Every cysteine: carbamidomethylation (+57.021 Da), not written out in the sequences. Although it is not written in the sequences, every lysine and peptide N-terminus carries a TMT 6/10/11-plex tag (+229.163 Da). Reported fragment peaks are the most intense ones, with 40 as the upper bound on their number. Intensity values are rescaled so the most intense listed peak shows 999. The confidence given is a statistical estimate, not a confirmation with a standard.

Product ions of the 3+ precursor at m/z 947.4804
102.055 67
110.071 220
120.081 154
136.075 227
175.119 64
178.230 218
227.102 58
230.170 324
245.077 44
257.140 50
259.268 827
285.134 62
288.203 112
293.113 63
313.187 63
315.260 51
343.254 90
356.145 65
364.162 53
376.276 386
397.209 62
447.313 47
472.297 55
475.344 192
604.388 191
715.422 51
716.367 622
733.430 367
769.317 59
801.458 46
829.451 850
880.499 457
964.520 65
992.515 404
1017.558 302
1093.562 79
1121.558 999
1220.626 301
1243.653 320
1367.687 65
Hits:
1. IEEDLYEVFTEPEHFEEVK (prob. 99%)
Formula: C125[13C]8H196N24[15N]2O42 | Monoisotopic mass: 2839.4210 Da | Error: -0.6 ppm | Matched intensity: 84% | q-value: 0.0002 | Organism: Bacillus subtilis
What each peak is: 1121.56 = b(7), 829.45 = b(5), 716.37 = b(4), 880.50 = y(5), 992.52 = b(6), 376.28 = y(1), 733.43 = y(4), 230.17 = whole tag, 1243.65 = y(8), 1017.56 = y(6), 1220.63 = b(8), 136.08 = immonium Y, 110.07 = immonium H, 475.34 = y(2), 604.39 = y(3), 120.08 = immonium F, 343.25 = b(1), 1093.56 = a(7), 102.06 = immonium E, 356.15 = internal EPE, 964.52 = a(6), 1367.69 = b(9), 293.11 = internal YE, 285.13 = internal HF, 769.32 = internal PEHFEE, 227.10 = internal EP, 472.30 = b(2), 364.16 = internal PEH, 315.26 = a(1), 715.42 = y(4)-H2O, 257.14 = internal HF-CO, 801.46 = a(5), 245.08 = internal ED

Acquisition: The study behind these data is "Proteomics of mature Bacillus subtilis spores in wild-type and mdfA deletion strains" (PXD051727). The sample originates from Bacillus subtilis PY79. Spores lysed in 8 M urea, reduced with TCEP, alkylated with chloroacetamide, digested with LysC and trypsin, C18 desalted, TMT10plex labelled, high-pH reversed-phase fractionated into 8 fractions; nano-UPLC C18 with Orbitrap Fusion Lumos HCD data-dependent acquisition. Sample conditions: strain: PY79; material: mature spores; extract: high pH reversed-phase peptide fraction; fraction: 1. Cleavage enzyme: trypsin.